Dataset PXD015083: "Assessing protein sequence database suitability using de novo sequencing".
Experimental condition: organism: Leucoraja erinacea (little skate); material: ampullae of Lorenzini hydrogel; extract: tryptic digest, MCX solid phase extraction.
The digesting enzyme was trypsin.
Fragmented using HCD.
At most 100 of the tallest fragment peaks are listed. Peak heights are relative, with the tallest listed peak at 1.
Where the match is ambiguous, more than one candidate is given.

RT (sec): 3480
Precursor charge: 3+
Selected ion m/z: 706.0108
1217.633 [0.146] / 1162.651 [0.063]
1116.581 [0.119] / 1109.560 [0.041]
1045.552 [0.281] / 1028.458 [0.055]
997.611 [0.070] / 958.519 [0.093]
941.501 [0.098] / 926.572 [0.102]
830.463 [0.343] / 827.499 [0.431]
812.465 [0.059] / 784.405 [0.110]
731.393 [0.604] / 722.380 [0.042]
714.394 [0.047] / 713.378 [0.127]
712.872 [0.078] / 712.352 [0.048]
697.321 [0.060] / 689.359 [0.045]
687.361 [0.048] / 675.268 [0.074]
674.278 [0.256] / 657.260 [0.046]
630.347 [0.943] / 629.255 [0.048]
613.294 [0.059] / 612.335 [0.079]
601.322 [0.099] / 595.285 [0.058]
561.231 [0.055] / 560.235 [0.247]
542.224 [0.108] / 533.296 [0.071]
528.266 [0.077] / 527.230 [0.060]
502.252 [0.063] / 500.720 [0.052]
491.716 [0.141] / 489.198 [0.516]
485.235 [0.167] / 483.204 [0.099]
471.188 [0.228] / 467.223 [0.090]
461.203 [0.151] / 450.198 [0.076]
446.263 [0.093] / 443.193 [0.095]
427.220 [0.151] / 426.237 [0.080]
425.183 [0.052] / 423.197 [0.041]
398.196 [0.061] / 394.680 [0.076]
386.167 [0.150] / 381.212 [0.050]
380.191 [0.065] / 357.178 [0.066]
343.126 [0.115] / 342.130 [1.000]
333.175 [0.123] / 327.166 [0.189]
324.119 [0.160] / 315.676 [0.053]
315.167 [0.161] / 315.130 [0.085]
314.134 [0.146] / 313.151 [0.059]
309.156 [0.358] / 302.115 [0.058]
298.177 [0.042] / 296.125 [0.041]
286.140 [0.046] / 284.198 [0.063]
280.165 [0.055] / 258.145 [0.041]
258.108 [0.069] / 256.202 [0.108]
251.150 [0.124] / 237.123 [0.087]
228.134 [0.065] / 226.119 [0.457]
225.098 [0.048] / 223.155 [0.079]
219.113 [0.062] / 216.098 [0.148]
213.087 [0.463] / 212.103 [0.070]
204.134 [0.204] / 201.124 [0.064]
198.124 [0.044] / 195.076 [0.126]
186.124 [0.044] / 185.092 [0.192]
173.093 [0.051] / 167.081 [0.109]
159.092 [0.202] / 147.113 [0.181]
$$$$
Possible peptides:
1. (+26)-EGEFANPQTASQVTPSLEGK (confidence 0.90)
Mods: an acetaldehyde adduct on the N-terminus
Calculated mass: 2115.0120 Da
Bond coverage: 17 of 19
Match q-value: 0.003
From protein: Transcobalamin 1 (TCN1, A0A0B4UD87)
Position in protein: 260-279
Order not shown by the fragments: E1-G2, P7-Q8
Peak labels: [(342.130, "b3"), (630.347, "y6"), (731.393, "y7"), (489.198, "b4"), (213.087, "b2"), (226.119, "internal PQ"), (309.156, "internal PQT-H2O"), (830.463, "y8"), (1045.552, "y10"), (674.278, "b6"), (560.235, "b5"), (471.188, "b4-H2O"), (204.134, "y2"), (185.092, "a2"), (327.166, "internal PQT"), (147.113, "y1"), (485.235, "internal PQTAS"), (315.167, "y3-H2O"), (324.119, "b3-H2O"), (427.220, "internal PSLE"), (461.203, "a4"), (216.098, "internal SQ"), (1217.633, "y12"), (314.134, "a3"), (713.378, "y7-H2O"), (195.076, "b2-H2O"), (333.175, "y3"), (1116.581, "y11"), (542.224, "b5-H2O"), (941.501, "y9-NH3"), (446.263, "y4"), (958.519, "y9"), (426.237, "internal QVTP"), (612.335, "y6-H2O"), (712.872, "y14-H2O 2+"), (533.296, "y5"), (212.103, "internal NP"), (228.134, "internal QV"), (201.124, "internal VT"), (219.113, "internal FA"), (613.294, "internal PQTASQ"), (280.165, "internal VTP-H2O"), (315.676, "y6 2+"), (173.093, "internal TA"), (286.140, "internal TPS"), (198.124, "internal PQ-CO"), (186.124, "y2-H2O"), (298.177, "internal VTP"), (258.145, "y5-H2O 2+")]